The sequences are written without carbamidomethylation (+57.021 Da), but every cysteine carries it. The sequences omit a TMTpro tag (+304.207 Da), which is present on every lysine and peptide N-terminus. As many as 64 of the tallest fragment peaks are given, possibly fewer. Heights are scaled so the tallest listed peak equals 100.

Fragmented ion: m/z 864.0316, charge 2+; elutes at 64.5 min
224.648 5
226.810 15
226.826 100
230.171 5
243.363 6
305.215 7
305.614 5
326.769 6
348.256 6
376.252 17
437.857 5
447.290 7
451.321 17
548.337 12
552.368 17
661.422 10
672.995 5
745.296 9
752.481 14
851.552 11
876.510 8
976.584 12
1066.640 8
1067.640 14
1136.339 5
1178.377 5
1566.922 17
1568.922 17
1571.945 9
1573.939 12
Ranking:
- AATITNVSLTK: 0.99
Modified residues: only the fixed ones; Elemental formula: C64[13C]14H137N15[15N]4O23; Error: +0.0 ppm; Intensity explained: 35%; Backbone bonds with an ion: 8 of 10; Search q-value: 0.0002; Protein match: Fibrinogen C-terminal domain-containing protein (Bd2581, Q6MK33); Residues: 70-80; Order not shown by the fragments: T5-N6, S8-L9
Marked peaks:
305.215,tag ion
348.256,a1
376.252,b1
447.290,b2
451.321,y1
548.337,b3
552.368,y2
661.422,b4
752.481,y4
851.552,y5
876.510,b6
1066.640,y7

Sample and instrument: Source organism: Bdellovibrio bacteriovorus HD100. Conditions of this sample: strain: HD100 and K-12 MG1655; material: cell pellet; genotype: wild type; medium: Ca/HEPES buffer. Cleaved with trypsin. For these measurements the instrument was Orbitrap Fusion Lumos.